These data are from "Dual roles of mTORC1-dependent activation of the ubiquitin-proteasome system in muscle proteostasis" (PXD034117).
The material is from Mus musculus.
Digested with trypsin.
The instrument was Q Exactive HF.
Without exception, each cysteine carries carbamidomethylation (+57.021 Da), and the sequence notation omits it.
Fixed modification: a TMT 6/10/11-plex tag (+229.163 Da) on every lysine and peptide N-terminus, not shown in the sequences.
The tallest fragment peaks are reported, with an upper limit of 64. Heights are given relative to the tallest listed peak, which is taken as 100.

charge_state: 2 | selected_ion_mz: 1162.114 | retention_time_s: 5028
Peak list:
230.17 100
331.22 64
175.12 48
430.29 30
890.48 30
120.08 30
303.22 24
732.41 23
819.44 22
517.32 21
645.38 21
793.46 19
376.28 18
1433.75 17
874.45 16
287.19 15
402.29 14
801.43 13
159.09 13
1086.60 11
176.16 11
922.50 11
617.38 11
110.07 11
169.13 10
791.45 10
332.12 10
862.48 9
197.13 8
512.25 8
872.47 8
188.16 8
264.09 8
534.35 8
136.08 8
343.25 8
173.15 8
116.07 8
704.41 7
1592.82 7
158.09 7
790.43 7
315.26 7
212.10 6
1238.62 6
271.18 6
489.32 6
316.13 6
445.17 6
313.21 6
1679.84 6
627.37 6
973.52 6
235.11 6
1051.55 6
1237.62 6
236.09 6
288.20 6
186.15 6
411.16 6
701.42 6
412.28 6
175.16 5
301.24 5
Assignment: TVSQSSAPVWEESASFLIR
ID confidence: 0.99
Elemental formula: C101[13C]4H164N25[15N]O33; Monoisotopic mass: 2322.2059 Da; Intensity explained: 75%; Bonds covered: 13 of 18; Measured neutral mass: 2322.213 Da
Fragment ions: {"230.17": "whole tag", "331.22": "b_1+", "175.12": "y_1+", "430.29": "b_2+", "890.48": "b_7+", "120.08": "immonium F", "303.22": "a_1+", "732.41": "b_5+", "819.44": "b_6+", "517.32": "b_3+", "645.38": "b_4+", "793.46": "y_7+", "1433.75": "y_12+", "402.29": "a_2+", "801.43": "b_6-H2O+", "159.09": "immonium W", "1086.60": "b_9+", "922.50": "y_8+", "617.38": "y_5-H2O+", "169.13": "int(PV-CO)", "791.45": "a_6+", "862.48": "a_7+", "197.13": "int(PV)", "512.25": "int(PVWE)", "872.47": "b_7-H2O+", "704.41": "a_5+", "158.09": "y_1-NH3+", "1238.62": "y_10+ 13C", "271.18": "y_2-NH3+", "489.32": "a_3+", "316.13": "int(WE)", "445.17": "int(WEE)", "627.37": "b_4-H2O+", "235.11": "int(SF)", "1051.55": "y_9+", "1237.62": "y_10+", "288.20": "y_2+", "412.28": "b_2-H2O+"}